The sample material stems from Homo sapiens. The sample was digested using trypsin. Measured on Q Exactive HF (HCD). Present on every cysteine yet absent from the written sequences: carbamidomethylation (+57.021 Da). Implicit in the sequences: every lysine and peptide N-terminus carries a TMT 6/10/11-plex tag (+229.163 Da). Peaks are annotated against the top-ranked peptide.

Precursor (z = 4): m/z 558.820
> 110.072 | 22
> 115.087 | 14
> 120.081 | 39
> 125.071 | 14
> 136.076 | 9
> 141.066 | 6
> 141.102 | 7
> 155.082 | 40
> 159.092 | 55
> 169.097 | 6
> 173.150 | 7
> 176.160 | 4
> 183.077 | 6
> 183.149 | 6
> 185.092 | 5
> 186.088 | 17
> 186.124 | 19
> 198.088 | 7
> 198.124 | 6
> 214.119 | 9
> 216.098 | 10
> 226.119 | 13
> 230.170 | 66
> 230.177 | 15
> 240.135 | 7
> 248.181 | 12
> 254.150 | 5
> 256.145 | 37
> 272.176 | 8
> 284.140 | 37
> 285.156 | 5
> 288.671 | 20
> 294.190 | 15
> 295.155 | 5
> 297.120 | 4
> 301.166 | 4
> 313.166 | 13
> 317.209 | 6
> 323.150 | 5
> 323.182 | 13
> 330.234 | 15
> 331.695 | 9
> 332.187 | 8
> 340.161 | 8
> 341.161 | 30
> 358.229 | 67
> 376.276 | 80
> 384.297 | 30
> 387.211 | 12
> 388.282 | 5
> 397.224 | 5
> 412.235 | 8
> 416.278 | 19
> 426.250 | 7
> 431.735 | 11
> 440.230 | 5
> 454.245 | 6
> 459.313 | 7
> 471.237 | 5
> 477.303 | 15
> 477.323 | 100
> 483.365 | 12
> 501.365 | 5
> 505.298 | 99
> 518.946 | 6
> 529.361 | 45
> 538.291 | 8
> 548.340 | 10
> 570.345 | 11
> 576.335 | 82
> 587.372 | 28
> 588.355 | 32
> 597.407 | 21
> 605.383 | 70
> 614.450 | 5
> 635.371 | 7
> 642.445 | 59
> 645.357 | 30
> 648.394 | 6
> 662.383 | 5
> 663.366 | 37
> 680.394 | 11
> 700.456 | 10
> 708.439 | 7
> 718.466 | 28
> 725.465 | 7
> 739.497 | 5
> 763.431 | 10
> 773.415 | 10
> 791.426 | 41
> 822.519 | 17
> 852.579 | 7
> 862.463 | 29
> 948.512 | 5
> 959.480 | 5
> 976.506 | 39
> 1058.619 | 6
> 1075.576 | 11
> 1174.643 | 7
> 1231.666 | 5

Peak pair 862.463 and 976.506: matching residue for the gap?
The gap is 114.043, which matches asparagine (N), residue mass 114.043.

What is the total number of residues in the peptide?
A total of 16 residues.

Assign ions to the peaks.
376.28 y1 +K, 477.32 y2 +T, 605.38 y3 +Q, 718.47 y4 +I, 1058.62 y7 +GPW, 358.23 b1 +Q, 505.30 b2 +F, 576.34 b3 +A, 663.37 b4 +S, 791.43 b5 +Q, 862.46 b6 +A, 976.51 b7 +N, 1075.58 b8 +V, 1174.64 b9 +V, 1231.67 b10 +G, 459.31 y2-H2O, 587.37 y3-H2O, 588.36 y3-NH3, 294.19 y3-H2O^2+, 700.46 y4-H2O, 570.35 y8-H2O^2+, 645.36 b4-H2O, 773.42 b5-H2O, 959.48 b7-NH3, 330.23 a1, 477.30 a2, 548.34 a3, 635.37 a4, 763.43 a5, 948.51 a7, 155.08 internal GP, 186.09 internal AN, 186.12 internal NV-CO, 198.09 internal SQ-H2O, 214.12 internal NV, 216.10 internal SQ, 254.15 internal VGP, 256.15 internal PW-CO, 284.14 internal PW, 285.16 internal ANV, 341.16 internal GPW, 397.22 internal PWI, 440.23 internal VGPW, 454.25 internal GPWI, 120.08 Imm-F, 159.09 Imm-W, 230.17 tag ion

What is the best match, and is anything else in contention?
QFASQANVVGPWIQTK (prob. 99%)

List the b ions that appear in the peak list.
b1, b2, b3, b4, b5, b6, b7, b8, b9 and b10.

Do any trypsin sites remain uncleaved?
Missed cleavages: none.